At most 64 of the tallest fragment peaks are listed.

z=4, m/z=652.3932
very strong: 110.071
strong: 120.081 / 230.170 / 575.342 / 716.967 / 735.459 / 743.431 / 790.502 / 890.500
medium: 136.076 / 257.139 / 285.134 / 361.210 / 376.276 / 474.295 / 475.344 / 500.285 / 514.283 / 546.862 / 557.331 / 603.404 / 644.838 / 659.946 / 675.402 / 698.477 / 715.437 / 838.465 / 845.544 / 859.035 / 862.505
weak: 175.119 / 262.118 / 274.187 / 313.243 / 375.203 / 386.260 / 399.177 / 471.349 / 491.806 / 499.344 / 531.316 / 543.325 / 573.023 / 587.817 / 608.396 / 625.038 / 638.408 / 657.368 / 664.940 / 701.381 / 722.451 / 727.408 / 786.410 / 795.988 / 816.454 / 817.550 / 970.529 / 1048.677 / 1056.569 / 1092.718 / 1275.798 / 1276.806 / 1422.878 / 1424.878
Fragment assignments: 110.071 immonium H; 120.081 immonium F; 136.076 immonium Y; 230.170 tag ion; 257.139 internal-FH-CO; 262.118 internal-FN; 285.134 internal-FH; 361.210 b1; 375.203 internal-FNI; 376.276 y1; 399.177 internal-HFN; 471.349 internal-LK[TMT6plex]; 474.295 b2; 475.344 y2; 514.283 b7++; 546.862 y5++; 557.331 b3-H2O; 573.023 y10+++; 575.342 b3; 587.817 b8++; 603.404 y6++; 638.408 y3; 644.838 b9++; 659.946 y7++; 698.477 internal-NILK[TMT6plex]; 701.381 b10++; 715.437 a5; 716.967 y8++; 735.459 y4; 743.431 b5; 790.502 y9++; 859.035 y10++; 862.505 a6; 890.500 b6; 1092.718 y5
Top hit: [TMT6plex]-MLTPAFHFNILK[TMT6plex]PYVK[TMT6plex], 0.99
Modifications: a TMT 6/10/11-plex tag on the N-terminus, a TMT 6/10/11-plex tag on K12 and a TMT 6/10/11-plex tag on K16
Monoisotopic mass: 2605.5427 Da
Precursor mass error: +0.4 ppm
Observed mass: 2605.544 Da
Stretches of unproven order: P4-A5

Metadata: In terms of species, the sample is from Mus musculus. Experimental condition: strain: C57BL/6N; sex: male and female mixed in TMT set. The enzyme used for digestion was trypsin. These are HCD spectra acquired on Orbitrap Exploris 240.